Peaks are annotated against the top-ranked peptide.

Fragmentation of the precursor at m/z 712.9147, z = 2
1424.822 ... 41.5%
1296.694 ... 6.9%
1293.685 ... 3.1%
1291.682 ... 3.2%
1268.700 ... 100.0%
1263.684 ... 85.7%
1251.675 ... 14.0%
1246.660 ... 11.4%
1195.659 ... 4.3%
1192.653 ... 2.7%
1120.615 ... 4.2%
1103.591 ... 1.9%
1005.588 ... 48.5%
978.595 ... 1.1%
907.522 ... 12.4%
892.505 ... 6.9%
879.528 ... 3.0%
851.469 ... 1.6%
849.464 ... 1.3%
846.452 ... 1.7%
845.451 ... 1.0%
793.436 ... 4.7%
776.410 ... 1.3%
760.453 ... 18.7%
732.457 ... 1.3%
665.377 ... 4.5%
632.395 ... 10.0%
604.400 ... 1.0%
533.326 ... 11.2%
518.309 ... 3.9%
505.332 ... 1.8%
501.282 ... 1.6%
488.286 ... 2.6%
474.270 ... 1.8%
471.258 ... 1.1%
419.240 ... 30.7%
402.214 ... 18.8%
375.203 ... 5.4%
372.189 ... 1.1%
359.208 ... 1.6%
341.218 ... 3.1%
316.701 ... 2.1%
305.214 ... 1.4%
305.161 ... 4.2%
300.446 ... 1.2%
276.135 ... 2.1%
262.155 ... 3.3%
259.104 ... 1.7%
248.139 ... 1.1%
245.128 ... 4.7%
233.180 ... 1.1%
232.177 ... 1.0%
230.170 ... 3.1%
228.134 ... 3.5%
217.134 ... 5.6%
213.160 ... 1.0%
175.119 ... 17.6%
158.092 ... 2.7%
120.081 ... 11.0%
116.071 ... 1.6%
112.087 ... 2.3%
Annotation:
ion	m/z
y1 +R	175.119
y3 +PF	419.240
y4 +V	518.309
y5 +F	665.377
y6 +Q	793.436
y7 +V	892.505
y8 +I	1005.588
b2 +[TMTpro]-DI	533.326
b3 +V	632.395
b4 +Q	760.453
b5 +F	907.522
y1-NH3	158.092
y2-NH3	305.161
y3-NH3	402.214
y4-NH3	501.282
y6-NH3	776.410
a2	505.332
a3	604.400
a4	732.457
a5	879.528
prec	1424.822
int IVQ	341.218
int VQF	375.203
int VQFV	474.270
int IVQF	488.286
immonium R-NH3	112.087
immonium F	120.081
intact tag	305.214
Best candidate: [TMTpro]-DIVQFVPFR
Confidence: secure, 99%
Close rivals: none
Formula: C62[13C]7H106N14[15N]2O16
Calculated mass: 1423.8148 Da
Mass error: +0.0 ppm
Intensity explained: 49%
Bond coverage: 7 of 8
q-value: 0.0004
Precursor neutral mass: 1423.815 Da

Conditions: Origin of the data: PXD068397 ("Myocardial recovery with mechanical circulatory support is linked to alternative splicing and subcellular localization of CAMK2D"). Taxon: Homo sapiens. Peptides were produced with trypsin as the protease. Instrument of acquisition: Q Exactive HF-X. Fragment m/z values are singly charged equivalents where a charge could be assigned, and as recorded otherwise.